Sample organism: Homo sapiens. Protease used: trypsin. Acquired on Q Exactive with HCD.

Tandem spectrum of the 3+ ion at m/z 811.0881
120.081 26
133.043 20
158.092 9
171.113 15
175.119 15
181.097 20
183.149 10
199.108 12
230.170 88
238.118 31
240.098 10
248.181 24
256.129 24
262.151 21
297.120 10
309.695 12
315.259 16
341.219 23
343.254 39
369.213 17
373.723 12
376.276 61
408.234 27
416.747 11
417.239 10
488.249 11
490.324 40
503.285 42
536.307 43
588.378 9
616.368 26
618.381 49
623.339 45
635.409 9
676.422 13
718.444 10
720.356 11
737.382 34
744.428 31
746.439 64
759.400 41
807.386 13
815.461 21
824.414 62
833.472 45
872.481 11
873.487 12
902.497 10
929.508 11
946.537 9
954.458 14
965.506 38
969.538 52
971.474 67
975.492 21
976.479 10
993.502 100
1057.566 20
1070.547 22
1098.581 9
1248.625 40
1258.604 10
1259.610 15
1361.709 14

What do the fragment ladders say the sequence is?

The uncharged mass of the precursor at m/z 811.0881 (3+) is 2430.242 Da.

y ladder from the C-terminus, baseline water + proton = 19.018:
y1 376.276: +357.258 = K(+229.16)
y2 536.307: +160.031 = C(+57.02)
y3 623.339: +87.032 = S
y4 737.382: +114.043 = N
y5 824.414: +87.032 = S
y6 971.474: +147.060 = F
y7 1070.547: +99.073 = V
From the final y ion to the full peptide (MH+): 1360.70 = a gap that this step does not resolve

Reading the b ions from the N-terminus, with a proton (1.007) as the start:
b1 343.254: +342.247 = L/I with the terminal +229.16
b2 490.324: +147.070 = F
b3 618.381: +128.057 = Q
b4 746.439: +128.058 = Q
b5 833.472: +87.033 = S
b6 993.502: +160.030 = C(+57.02)
b? 1248.625: +255.123 = a gap that this step does not resolve
b? 1361.709: +113.084 = L/I

These steps get as far as (tmt)-LFQQSC(cam)<255.123>LVFSNSC(cam)K(tmt), leaving the gaps open. L stands for leucine or isoleucine, which have the same mass.

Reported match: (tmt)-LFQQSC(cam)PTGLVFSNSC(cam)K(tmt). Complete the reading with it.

- PTG: calculated 255.122, observed 255.123
The whole peptide comes to 2430.244 Da, against 2430.242 measured.

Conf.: 99%
Peak identities:
120.081  immonium F
133.043  immonium C(cam)
171.113  internal GL
181.097  internal PT-H2O
199.108  internal PT
230.170  cleaved tag
238.118  internal PTG-H2O
256.129  internal PTG
315.259  a1+
343.254  b1+
369.213  internal PTGL
376.276  y1+
490.324  b2+
536.307  y2+
618.381  b3+
623.339  y3+
718.444  a4+
720.356  y4-NH3+
737.382  y4+
746.439  b4+
807.386  y5-NH3+
815.461  b5-H2O+
824.414  y5+
833.472  b5+
954.458  y6-NH3+
965.506  a6+
971.474  y6+
975.492  b6-H2O+
976.479  b6-NH3+
993.502  b6+
1070.547  y7+
1248.625  b9+
1361.709  b10+